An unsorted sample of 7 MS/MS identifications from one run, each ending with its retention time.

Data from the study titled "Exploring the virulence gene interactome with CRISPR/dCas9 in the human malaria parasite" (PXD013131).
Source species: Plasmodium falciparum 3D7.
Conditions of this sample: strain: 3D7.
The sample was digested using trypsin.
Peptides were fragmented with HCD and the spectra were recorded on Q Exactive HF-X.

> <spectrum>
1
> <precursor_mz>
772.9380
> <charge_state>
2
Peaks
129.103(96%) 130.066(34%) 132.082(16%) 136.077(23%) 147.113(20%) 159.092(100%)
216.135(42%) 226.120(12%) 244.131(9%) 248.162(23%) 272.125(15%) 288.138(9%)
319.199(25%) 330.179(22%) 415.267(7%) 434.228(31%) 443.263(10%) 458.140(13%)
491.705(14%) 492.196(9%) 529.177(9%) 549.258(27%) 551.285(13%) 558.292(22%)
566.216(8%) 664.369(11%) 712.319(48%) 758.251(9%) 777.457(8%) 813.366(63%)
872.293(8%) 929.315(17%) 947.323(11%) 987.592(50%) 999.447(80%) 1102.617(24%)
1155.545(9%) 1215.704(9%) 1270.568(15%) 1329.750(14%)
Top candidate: SKNIDPLLLEQFK (confident, 99%)
Fragment annotation: 147.11 y1, 551.29 y4, 664.37 y5, 777.46 y6, 987.59 y8, 1102.62 y9, 1215.70 y10, 1329.75 y11, 216.14 b2, 330.18 b3, 443.26 b4, 558.29 b5, 129.10 y1-H2O, 415.27 a4
Elution time: 61.9 minutes

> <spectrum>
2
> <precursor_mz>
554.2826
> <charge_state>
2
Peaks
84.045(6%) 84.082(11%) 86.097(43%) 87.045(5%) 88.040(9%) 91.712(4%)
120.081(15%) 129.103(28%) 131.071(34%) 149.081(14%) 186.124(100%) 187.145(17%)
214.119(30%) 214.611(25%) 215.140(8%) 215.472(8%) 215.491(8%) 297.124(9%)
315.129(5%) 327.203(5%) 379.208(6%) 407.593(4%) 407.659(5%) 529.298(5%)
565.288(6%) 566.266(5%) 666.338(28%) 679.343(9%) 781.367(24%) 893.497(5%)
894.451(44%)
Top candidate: NVLDTWFGR (confident, 99%)
Fragment annotation: 379.21 y3, 565.29 y4, 666.34 y5, 781.37 y6, 894.45 y7, 214.12 b2, 327.20 b3, 186.12 a2, 86.10 L/I immonium, 88.04 D immonium, 120.08 F immonium
Elution time: 76.4 minutes

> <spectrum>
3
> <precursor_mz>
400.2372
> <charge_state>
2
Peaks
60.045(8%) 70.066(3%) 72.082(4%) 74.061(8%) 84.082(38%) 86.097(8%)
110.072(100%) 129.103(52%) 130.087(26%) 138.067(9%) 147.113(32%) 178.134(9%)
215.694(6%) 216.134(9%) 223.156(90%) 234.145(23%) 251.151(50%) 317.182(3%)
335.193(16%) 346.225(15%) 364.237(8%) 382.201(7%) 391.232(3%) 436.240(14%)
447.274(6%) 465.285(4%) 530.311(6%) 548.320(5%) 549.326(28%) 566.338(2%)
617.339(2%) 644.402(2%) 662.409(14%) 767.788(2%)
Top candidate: HILTTSK (confident, 99%)
Fragment annotation: 147.11 y1, 234.15 y2, 335.19 y3, 436.24 y4, 549.33 y5, 662.41 y6, 251.15 b2, 364.24 b3, 465.29 b4, 566.34 b5, 129.10 y1-H2O, 130.09 y1-NH3, 216.13 y2-H2O, 317.18 y3-H2O, 644.40 y6-H2O, 346.23 b3-H2O, 447.27 b4-H2O, 548.32 b5-H2O, 223.16 a2, 391.23 p-H2O++, 60.05 S immonium, 74.06 T immonium, 84.08 K-NH3 immonium, 86.10 L/I immonium, 110.07 H immonium
Elution time: 18.8 minutes

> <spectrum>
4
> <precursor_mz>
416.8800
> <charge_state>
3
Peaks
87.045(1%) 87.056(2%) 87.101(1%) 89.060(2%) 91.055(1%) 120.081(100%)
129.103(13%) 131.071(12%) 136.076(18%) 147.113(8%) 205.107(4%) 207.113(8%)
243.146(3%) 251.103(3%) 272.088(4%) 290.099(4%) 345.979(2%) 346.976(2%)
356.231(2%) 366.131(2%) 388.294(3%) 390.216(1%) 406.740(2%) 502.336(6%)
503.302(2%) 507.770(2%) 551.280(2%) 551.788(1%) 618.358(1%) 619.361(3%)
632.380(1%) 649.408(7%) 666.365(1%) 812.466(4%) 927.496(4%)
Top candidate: FSSDYFNKLK (confident, 99%)
Fragment annotation: 147.11 y1, 388.29 y3, 502.34 y4, 649.41 y5, 812.47 y6, 406.74 y6++, 927.50 y7, 507.77 y8++, 551.28 y9++, 129.10 y1-H2O, 632.38 y5-NH3, 207.11 a2, 243.15 int(NK), 272.09 int(SSD-H2O), 290.10 int(SSD), 356.23 int(NKL), 366.13 int(SDY), 390.22 int(FNK), 503.30 int(FNKL), 87.06 N immonium, 120.08 F immonium, 136.08 Y immonium
Elution time: 45.5 minutes

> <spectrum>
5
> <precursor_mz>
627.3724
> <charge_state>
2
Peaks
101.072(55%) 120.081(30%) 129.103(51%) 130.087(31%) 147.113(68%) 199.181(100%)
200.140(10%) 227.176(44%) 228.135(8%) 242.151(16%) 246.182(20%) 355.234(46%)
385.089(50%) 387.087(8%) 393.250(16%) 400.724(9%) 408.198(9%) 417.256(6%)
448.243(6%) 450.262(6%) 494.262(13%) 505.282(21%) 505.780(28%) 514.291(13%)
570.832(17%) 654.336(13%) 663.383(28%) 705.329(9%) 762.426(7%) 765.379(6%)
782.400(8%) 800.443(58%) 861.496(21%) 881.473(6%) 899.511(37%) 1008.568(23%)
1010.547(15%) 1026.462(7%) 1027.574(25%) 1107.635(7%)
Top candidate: LLQVHNGVFVK (confident, 99%)
Fragment annotation: 147.11 y1, 246.18 y2, 393.25 y3, 663.38 y6, 800.44 y7, 400.72 y7++, 899.51 y8, 450.26 y8++, 1027.57 y9, 514.29 y9++, 570.83 y10++, 227.18 b2, 355.23 b3, 762.43 b7, 861.50 b8, 1008.57 b9, 1107.64 b10, 129.10 y1-H2O, 130.09 y1-NH3, 1010.55 y9-NH3, 505.78 y9-NH3++, 199.18 a2, 200.14 int(QV-CO), 228.14 int(QV), 242.15 int(LQ), 408.20 int(VHNG), 101.07 Q immonium, 120.08 F immonium
Elution time: 41.4 minutes

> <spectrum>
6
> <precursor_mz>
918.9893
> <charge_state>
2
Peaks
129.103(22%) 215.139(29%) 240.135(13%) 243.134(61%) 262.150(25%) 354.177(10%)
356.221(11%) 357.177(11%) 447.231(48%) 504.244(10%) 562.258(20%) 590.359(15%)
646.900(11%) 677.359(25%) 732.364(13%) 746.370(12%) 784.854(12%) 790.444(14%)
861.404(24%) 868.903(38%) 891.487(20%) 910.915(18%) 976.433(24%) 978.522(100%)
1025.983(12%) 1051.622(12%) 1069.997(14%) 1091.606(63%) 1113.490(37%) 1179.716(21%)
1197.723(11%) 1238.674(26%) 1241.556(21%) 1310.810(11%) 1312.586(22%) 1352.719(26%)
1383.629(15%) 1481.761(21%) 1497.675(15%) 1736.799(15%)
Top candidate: IEIENFISTINSTISR (confident, 99%)
Fragment annotation: 262.15 y2, 677.36 y6, 790.44 y7, 891.49 y8, 978.52 y9, 1091.61 y10, 1238.67 y11, 1352.72 y12, 1481.76 y13, 243.13 b2, 356.22 b3, 746.37 b6, 215.14 a2, 357.18 int(IEN), 504.24 int(IENF)
Elution time: 93.0 minutes

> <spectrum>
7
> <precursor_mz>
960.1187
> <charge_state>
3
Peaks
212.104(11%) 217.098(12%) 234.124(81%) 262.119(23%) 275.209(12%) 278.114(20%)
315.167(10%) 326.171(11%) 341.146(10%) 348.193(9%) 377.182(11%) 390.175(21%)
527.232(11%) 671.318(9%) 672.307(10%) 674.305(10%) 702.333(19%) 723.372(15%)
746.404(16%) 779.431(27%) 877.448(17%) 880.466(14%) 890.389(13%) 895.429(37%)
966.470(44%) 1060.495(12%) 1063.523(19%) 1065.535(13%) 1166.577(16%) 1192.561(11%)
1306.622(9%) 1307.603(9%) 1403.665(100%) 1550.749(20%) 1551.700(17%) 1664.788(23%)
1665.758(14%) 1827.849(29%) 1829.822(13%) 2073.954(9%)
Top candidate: NFQTNSIFVYNFPNEWMENDIKK (confident, 99%)
Fragment annotation: 275.21 y2, 746.40 y6, 877.45 y7, 1063.52 y8, 1192.56 y9, 1306.62 y10, 1403.67 y11, 702.33 y11++, 1550.75 y12, 1664.79 y13, 1827.85 y14, 2073.95 y16, 262.12 b2, 390.18 b3, 234.12 a2, 212.10 int(PN), 278.11 int(YN), 315.17 int(NSI), 341.15 int(PNE), 348.19 int(SIF), 377.18 int(FQT)
Elution time: 85.1 minutes